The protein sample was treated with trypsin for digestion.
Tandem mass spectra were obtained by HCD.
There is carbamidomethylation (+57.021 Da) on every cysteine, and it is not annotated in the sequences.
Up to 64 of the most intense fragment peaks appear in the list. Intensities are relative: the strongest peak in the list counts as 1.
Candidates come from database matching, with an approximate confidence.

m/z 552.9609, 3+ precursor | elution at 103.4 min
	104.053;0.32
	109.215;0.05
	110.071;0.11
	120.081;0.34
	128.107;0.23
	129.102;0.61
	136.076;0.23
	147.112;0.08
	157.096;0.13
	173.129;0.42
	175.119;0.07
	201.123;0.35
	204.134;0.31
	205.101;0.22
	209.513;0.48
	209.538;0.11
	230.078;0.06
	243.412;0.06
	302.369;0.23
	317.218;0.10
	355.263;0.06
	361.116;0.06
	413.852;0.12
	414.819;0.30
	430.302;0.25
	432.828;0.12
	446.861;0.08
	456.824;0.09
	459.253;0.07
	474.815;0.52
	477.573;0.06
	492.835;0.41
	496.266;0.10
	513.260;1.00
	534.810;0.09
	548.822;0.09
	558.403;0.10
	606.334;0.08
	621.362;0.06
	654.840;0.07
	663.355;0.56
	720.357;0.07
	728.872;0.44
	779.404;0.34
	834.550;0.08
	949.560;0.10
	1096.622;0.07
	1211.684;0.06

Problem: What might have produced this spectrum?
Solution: VTMNDFDYLKLLGK
Probability correct: 0.99

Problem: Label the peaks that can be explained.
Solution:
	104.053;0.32 [imm. M]
	109.215;0.05 [?]
	110.071;0.11 [?]
	120.081;0.34 [imm. F]
	128.107;0.23 [?]
	129.102;0.61 [y1-H2O+]
	136.076;0.23 [imm. Y]
	147.112;0.08 [y1+]
	157.096;0.13 [?]
	173.129;0.42 [a2+]
	175.119;0.07 [?]
	201.123;0.35 [b2+]
	204.134;0.31 [y2+]
	205.101;0.22 [?]
	209.513;0.48 [?]
	209.538;0.11 [?]
	230.078;0.06 [ND internal]
	243.412;0.06 [?]
	302.369;0.23 [?]
	317.218;0.10 [y3+]
	355.263;0.06 [?]
	361.116;0.06 [MND internal]
	413.852;0.12 [?]
	414.819;0.30 [?]
	430.302;0.25 [y4+]
	432.828;0.12 [?]
	446.861;0.08 [?]
	456.824;0.09 [?]
	459.253;0.07 [?]
	474.815;0.52 [?]
	477.573;0.06 [?]
	492.835;0.41 [?]
	496.266;0.10 [?]
	513.260;1.00 [?]
	534.810;0.09 [?]
	548.822;0.09 [y9++]
	558.403;0.10 [y5+]
	606.334;0.08 [y10++]
	621.362;0.06 [?]
	654.840;0.07 [y11-NH3++]
	663.355;0.56 [y11++]
	720.357;0.07 [y12-NH3++]
	728.872;0.44 [y12++]
	779.404;0.34 [y13++]
	834.550;0.08 [y7+]
	949.560;0.10 [y8+]
	1096.622;0.07 [y9+]
	1211.684;0.06 [y10+]

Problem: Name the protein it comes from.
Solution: RAC-beta serine/threonine-protein kinase (AKT2, P31751), residues 147 to 160.

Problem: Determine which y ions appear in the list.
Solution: y1, y2, y3, y4, y5, y7, y8, y9, y10, y11, y12 and y13.

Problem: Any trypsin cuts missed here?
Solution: Yes: after K10 (1 in all).

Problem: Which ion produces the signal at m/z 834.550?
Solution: m/z 834.550 is assigned as y7+, that is, the last 7 residues (YLKLLGK), charge 1+.